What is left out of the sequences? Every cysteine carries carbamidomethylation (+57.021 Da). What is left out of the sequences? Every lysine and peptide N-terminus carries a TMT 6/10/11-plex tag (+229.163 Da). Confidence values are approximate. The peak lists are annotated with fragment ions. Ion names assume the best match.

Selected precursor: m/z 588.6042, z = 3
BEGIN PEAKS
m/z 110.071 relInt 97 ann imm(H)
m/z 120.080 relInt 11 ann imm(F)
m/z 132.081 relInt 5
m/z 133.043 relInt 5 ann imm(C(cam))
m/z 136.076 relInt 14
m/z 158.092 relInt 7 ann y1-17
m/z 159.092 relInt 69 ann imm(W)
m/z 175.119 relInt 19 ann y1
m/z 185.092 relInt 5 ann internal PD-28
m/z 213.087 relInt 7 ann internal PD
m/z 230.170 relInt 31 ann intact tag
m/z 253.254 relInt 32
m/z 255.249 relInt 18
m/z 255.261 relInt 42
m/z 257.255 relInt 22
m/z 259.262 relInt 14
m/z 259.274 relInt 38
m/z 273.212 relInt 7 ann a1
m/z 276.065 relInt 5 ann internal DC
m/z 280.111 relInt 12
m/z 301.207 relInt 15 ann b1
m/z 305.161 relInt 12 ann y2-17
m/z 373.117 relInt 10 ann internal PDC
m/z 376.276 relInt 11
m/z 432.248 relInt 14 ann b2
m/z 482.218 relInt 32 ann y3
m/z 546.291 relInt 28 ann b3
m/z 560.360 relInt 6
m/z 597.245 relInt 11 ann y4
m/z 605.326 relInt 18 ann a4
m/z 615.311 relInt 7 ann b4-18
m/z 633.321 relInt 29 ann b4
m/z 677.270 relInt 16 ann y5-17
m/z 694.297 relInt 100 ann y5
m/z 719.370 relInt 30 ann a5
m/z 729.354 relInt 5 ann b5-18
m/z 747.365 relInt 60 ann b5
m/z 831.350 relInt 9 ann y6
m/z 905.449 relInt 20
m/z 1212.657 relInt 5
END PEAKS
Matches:
1. AMNSNWHPDCFR (confidence 99%)
Formula: C73[13C]4H111N22[15N]O21S2; Precursor mass error: +2.1 ppm; Matched intensity: 73%; Cleavages seen: 10 of 11; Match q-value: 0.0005; From protein: LIM zinc-binding domain-containing protein (MGAL_10B030056, A0A8B6G4R5); Protein's organism: Mytilus galloprovincialis; Residues the ladder does not order: C10-F11

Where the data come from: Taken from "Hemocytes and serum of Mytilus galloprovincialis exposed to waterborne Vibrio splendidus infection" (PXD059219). Organism of origin: Mytilus galloprovincialis. Sample details: run type: fraction series; material: hemocytes; tmt mix: 5 control and 5 Vibrio splendidus infected pools; fraction: high pH fraction 6. The digest was prepared with trypsin. Instrument used: LTQ Orbitrap Elite.